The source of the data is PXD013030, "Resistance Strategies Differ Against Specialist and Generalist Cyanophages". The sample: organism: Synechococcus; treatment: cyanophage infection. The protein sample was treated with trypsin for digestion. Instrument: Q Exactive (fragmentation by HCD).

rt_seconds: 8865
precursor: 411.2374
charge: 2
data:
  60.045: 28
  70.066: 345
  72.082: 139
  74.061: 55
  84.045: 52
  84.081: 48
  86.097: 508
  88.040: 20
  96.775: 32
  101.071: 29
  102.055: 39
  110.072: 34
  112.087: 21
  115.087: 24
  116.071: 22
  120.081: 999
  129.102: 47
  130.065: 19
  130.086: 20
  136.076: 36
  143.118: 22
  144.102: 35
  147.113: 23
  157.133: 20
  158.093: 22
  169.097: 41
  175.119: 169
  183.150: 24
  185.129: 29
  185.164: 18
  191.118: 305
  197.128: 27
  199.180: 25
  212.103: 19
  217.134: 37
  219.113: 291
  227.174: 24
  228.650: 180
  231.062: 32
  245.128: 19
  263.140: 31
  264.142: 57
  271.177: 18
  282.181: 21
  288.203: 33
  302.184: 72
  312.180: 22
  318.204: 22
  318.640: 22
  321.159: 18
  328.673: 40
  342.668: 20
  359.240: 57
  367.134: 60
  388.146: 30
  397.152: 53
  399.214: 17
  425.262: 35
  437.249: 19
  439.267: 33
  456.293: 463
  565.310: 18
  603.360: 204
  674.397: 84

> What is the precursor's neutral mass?
It comes to 820.460 Da, via (m/z − 1.00728) × 2.

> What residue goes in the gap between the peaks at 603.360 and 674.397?
The two peaks differ by 71.037; this matches alanine (A), residue mass 71.037.

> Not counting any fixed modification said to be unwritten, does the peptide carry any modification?
No, there is none to report.

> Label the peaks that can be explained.
175.119 (y1) | 288.203 (y2) | 359.240 (y3) | 456.293 (y4) | 228.650 (y4(2+)) | 603.360 (y5) | 302.184 (y5(2+)) | 674.397 (y6) | 219.113 (b2) | 158.093 (y1-NH3) | 271.177 (y2-NH3) | 439.267 (y4-NH3) | 191.118 (a2) | 157.133 (int(AI-CO)) | 169.097 (int(PA)) | 185.129 (int(AI)) | 217.134 (int(FP-CO)) | 245.128 (int(FP)) | 282.181 (int(PAI)) | 70.066 (imm. P) | 86.097 (imm. L/I) | 112.087 (imm. R-NH3) | 120.081 (imm. F)

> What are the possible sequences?
* FAFPAIR - 99%